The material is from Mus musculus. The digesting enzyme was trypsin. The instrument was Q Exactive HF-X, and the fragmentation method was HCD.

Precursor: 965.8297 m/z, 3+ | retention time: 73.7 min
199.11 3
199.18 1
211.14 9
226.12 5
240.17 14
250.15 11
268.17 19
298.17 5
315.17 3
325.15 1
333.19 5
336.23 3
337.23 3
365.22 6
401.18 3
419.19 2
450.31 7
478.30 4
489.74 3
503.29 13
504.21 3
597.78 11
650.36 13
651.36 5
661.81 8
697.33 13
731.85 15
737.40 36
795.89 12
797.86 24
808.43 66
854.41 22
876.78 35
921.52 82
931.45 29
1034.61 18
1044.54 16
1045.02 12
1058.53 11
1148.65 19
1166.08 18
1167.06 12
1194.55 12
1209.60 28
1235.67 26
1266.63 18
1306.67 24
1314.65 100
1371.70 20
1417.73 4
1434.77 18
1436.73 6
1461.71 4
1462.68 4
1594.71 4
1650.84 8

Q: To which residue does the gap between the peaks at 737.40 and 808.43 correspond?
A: The distance between the peaks is 71.03, which fits the residue mass of alanine (A), 71.04.

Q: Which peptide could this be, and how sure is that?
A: GPLPLSSQHRGDTDQASNILASFGLSAR (firm)

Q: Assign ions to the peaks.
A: 211.14 internal PL | 240.17 a3 | 250.15 b3-18 | 268.17 b3 | 298.17 internal PLS | 315.17 internal SNI | 333.19 y3 | 337.23 a4 | 365.22 b4 | 401.18 internal QASN | 450.31 a5 | 478.30 b5 | 503.29 y5 | 650.36 y6 | 737.40 y7 | 808.43 y8 | 876.78 y25(3+) | 921.52 y9 | 931.45 b18(2+) | 1034.61 y10 | 1044.54 b20(2+) | 1058.53 y20(2+) | 1148.65 y11 | 1166.08 y22(2+) | 1209.60 y23(2+) | 1235.67 y12 | 1314.65 y25(2+) | 1434.77 y14 | 1461.71 b14 | 1650.84 y16